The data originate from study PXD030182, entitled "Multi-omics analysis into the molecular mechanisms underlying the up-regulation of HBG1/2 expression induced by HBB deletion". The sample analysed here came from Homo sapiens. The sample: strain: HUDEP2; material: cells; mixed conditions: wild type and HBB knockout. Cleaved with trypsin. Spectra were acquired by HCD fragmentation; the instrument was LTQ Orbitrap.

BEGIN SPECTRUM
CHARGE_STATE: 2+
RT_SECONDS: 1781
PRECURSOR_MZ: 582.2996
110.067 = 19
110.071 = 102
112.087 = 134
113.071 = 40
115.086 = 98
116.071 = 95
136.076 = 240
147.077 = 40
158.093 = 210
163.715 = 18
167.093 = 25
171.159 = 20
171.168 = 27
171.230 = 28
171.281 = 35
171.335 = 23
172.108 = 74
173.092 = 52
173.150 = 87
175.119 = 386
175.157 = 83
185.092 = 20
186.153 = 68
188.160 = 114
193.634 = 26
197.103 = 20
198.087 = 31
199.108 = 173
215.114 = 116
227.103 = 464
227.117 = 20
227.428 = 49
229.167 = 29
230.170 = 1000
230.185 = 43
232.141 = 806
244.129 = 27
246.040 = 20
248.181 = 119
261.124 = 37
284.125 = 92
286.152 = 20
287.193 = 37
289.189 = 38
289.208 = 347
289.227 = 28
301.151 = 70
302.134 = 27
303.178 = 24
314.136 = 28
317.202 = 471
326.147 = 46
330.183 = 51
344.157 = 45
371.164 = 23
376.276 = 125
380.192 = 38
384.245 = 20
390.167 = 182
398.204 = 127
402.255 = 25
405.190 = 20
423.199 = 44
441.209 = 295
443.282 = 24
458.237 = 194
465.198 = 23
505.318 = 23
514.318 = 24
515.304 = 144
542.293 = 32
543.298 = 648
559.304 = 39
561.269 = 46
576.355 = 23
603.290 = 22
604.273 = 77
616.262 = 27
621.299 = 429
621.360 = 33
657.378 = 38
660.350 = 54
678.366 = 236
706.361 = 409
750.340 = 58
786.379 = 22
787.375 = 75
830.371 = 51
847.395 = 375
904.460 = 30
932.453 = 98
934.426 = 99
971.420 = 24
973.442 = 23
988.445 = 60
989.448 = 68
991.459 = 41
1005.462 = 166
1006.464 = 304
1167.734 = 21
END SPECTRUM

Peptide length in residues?
The peptide has 8 residues.

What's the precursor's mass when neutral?
The neutral mass is 1162.585 Da, from (m/z − 1.00728) × 2.

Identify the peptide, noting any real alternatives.
  (tmt)-SPEYPEGR - 99%

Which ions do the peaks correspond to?
imm(R-NH3) = 112.087, imm(Y) = 136.076, y1-NH3 = 158.093, y1 = 175.119, internal PE-CO = 199.108, y2-NH3 = 215.114, internal PE = 227.103, tag ion = 230.170, y2 = 232.141, internal YP = 261.124, internal PEG = 284.125, a1 = 289.208, b1 = 317.202, y3-NH3 = 344.157, internal PEY = 390.167, y4-NH3 = 441.209, y4 = 458.237, a3 = 515.304, b3 = 543.298, y5-H2O = 603.290, y5-NH3 = 604.273, internal PEYPE = 616.262, y5 = 621.299, a4 = 678.366, b4 = 706.361, y6 = 750.340, y7-NH3 = 830.371, y7 = 847.395, a6 = 904.460, b6 = 932.453

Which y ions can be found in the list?
y1, y2, y4, y5, y6 and y7.

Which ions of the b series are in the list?
b1, b3, b4 and b6.

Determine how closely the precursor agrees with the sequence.
The calculated value is m/z 582.2983, and the resulting error is +2.2 ppm.